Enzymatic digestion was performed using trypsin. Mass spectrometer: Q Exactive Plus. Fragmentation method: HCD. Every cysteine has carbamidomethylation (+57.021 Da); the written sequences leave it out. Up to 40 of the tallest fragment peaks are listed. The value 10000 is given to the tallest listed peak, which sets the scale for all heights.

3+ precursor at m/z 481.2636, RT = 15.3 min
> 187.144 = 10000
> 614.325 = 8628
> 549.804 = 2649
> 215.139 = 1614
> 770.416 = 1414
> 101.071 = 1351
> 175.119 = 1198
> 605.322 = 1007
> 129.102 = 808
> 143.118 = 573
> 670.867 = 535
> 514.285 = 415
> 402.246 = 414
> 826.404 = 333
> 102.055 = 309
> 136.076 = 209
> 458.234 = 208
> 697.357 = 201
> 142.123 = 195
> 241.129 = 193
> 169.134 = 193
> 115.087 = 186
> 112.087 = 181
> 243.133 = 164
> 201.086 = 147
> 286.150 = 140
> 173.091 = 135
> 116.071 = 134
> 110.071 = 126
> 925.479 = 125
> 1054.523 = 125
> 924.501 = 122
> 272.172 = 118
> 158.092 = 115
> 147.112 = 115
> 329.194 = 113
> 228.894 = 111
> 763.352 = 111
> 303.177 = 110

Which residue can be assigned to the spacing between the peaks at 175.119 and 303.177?
The gap amounts to 128.058; the matching residue is glutamine (Q) at residue mass 128.059.

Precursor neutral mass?
1440.769 Da, found by subtracting 1.00728 from the m/z and multiplying the difference by 3.

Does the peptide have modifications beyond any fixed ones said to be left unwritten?
None to report.

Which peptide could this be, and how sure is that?
TLEATRPAAEVQR 99%

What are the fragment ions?
101.071	imm Q
102.055	imm E
112.087	imm R-NH3
158.092	y1-NH3
173.091	internal-AT
175.119	y1
187.144	a2
201.086	internal-EA
215.139	b2
243.133	internal-LE
286.150	y2-NH3
303.177	y2
329.194	internal-ATR
402.246	y3
458.234	internal-EATR
514.285	y9 2+
549.804	y10 2+
605.322	y11-H2O 2+
614.325	y11 2+
670.867	y12 2+
770.416	y7

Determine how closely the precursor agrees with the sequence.
From the calculated m/z, 481.2634, an error of +0.3 ppm follows.

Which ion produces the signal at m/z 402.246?
The ion at m/z 402.246 is y3, corresponding to the last 3 residues (VQR), charge 1+.

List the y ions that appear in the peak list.
y1, y2, y3, y7, y9, y10, y11 and y12.

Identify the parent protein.
Salicylate hydroxylase (CCNA_00539, A0A0H3C627), residues 168 to 180.